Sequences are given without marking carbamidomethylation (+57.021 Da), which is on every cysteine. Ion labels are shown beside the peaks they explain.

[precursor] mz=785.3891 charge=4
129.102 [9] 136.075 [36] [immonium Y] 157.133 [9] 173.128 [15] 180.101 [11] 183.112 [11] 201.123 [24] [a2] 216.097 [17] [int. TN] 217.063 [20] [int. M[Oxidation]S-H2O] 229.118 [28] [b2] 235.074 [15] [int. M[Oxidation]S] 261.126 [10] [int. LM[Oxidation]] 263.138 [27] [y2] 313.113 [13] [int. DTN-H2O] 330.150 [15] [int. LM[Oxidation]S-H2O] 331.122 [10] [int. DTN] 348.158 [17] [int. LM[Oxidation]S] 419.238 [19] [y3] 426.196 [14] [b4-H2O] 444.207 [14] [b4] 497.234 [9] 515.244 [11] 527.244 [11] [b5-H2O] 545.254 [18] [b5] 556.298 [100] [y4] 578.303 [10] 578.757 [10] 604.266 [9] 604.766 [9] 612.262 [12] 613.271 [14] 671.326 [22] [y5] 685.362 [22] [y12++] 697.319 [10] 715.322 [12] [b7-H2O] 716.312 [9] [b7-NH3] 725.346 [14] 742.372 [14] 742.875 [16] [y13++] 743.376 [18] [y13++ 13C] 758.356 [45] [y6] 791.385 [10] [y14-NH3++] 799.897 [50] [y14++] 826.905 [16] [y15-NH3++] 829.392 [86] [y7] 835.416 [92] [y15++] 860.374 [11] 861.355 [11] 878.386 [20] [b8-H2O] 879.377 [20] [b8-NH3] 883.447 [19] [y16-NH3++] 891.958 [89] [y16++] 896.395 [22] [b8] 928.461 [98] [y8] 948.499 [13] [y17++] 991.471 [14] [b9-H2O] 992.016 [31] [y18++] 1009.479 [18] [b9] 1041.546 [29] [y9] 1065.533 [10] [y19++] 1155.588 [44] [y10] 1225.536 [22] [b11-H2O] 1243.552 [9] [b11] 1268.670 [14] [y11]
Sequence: LDTNTSTYLM[Oxidation]SLLANDTLNIVASDHRPF
Estimated probability: 99%
PTMs: oxidation on M10
Chemical formula: C136H216N36O47S
Matched intensity: 86%
Backbone bonds with an ion: 22 of 27
Organism: Homo sapiens
Neutral mass: 3137.527 Da
Order taken from the database: L1-D2, T3-N4, S6-Y8, P27-F28

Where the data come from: organism=Homo sapiens. Fragmentation = HCD.